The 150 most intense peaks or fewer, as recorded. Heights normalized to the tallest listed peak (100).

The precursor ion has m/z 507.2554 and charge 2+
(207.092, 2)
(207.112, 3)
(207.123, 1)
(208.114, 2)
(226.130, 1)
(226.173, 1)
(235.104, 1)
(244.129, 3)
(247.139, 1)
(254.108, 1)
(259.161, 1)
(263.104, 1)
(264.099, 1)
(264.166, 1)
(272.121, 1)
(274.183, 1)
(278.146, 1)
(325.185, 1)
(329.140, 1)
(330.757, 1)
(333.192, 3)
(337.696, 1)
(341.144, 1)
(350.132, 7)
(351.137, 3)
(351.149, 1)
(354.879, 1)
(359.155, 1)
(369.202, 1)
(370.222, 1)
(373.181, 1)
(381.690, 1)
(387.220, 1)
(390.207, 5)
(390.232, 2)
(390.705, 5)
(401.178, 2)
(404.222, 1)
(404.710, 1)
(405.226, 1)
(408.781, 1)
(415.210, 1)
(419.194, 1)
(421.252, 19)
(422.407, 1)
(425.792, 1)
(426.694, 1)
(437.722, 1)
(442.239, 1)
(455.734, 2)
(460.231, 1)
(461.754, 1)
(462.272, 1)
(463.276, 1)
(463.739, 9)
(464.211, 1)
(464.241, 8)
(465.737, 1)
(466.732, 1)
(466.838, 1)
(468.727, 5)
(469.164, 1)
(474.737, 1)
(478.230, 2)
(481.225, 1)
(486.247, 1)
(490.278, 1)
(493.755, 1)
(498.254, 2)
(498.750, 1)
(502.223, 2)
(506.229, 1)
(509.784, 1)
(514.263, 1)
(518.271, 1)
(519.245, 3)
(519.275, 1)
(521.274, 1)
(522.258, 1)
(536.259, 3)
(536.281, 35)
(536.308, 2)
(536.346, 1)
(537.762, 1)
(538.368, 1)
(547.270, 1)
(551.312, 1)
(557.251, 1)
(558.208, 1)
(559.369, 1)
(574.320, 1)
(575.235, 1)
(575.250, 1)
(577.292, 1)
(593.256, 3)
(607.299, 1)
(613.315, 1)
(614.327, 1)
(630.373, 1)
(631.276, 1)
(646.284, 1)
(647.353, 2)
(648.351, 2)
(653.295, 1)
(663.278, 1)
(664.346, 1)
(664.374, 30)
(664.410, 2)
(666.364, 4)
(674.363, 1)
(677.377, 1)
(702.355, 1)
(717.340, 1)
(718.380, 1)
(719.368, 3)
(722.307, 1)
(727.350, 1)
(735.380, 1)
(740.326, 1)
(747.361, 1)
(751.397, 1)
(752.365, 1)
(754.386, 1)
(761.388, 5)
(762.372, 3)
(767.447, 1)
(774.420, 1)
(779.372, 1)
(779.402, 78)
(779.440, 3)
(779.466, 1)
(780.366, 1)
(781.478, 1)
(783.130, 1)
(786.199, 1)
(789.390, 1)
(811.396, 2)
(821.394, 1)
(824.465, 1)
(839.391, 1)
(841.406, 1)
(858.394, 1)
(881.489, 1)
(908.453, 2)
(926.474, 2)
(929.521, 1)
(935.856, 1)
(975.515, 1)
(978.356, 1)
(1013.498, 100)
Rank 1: SFDKDFVR (0.99)
PTMs: none | Monoisotopic mass: 1012.4978 Da | Precursor mass error: -1.5 ppm | Matched intensity: 74% | Cleavages seen: 7 of 7 | Organism: Caulobacter vibrioides | Precursor neutral mass: 1012.496 Da | Peptide ends: one end was not made by the enzyme | Order not fixed by the main ion series: none
Explained peaks: a_2 = 207.112, b_2 = 235.104, int. DK = 244.129, int. FD = 263.104, y_2 = 274.183, b_3 = 350.132, b_3 M+1 = 351.137, int. DKD = 359.155, y_6-NH3++ = 381.690, y_6++ = 390.207, y_6++ M+1 = 390.705, y_3-NH3 = 404.222, y_3 = 421.252, y_7++ = 463.739, y_7++ M+1 = 464.241, b_4 = 478.230, prec-H2O++ = 498.254, y_4-H2O = 518.271, y_4-NH3 = 519.245, y_4 = 536.281, b_5-H2O = 575.250, b_5 = 593.256, y_5-NH3 = 647.353, y_5-NH3 M+1 = 648.351, y_5 = 664.374, b_6-H2O = 722.307, b_6 = 740.326, y_6-H2O = 761.388, y_6-NH3 = 762.372, y_6 = 779.402, a_7 = 811.396, b_7-H2O = 821.394, b_7 = 839.391, y_7-H2O = 908.453, y_7 = 926.474, prec = 1013.498

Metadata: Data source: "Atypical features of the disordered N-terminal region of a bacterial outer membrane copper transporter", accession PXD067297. The sample is from Caulobacter vibrioides NA1000. Conditions of this sample: strain: NA1000; medium: PYE. The peptides come from proteins digested with trypsin. Spectrometer: timsTOF Pro.